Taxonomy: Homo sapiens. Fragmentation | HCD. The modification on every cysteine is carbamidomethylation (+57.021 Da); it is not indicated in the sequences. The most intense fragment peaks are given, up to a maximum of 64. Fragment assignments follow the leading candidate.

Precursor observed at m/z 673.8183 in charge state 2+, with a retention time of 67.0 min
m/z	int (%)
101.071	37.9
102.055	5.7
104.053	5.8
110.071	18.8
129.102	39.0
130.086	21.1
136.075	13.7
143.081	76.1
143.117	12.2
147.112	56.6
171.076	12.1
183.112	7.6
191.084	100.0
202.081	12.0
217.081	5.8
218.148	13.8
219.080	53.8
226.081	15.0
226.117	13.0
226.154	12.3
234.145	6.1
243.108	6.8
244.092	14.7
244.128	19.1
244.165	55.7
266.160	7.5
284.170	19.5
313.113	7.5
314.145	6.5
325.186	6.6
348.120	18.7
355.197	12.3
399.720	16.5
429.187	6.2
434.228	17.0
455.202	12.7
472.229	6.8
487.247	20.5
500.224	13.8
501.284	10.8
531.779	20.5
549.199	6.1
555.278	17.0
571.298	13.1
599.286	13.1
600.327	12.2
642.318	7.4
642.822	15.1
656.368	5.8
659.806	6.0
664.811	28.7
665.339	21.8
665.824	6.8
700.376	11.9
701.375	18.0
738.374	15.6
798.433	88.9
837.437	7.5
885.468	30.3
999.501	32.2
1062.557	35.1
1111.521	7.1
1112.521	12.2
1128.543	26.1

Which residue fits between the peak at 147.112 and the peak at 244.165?
The observed gap, 97.053, agrees with the residue mass of proline (P), 97.053.

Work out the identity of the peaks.
y1 +K = 147.11, y2 +P = 244.17, y4 +NE = 487.25, y5 +I = 600.33, y6 +T = 701.38, y7 +P = 798.43, y7²⁺ = 399.72, y8 +S = 885.47, y9 +N = 999.50, y10 +E = 1128.54, b2 +SM = 219.08, b3 +E = 348.12, b5 +NS = 549.20, y1-H2O = 129.10, y1-NH3 = 130.09, y2-H2O = 226.15, y3-H2O = 355.20, y8-H2O²⁺ = 434.23, y10-NH3 = 1111.52, a2 = 191.08, precursor-H2O²⁺ = 664.81, internal-NS = 202.08, internal-EN-H2O = 226.08, internal-EN = 244.09, internal-PTINE = 555.28, imm(E) = 102.06, imm(M) = 104.05

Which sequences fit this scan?
#1 SMENSPTINEPK: 0.99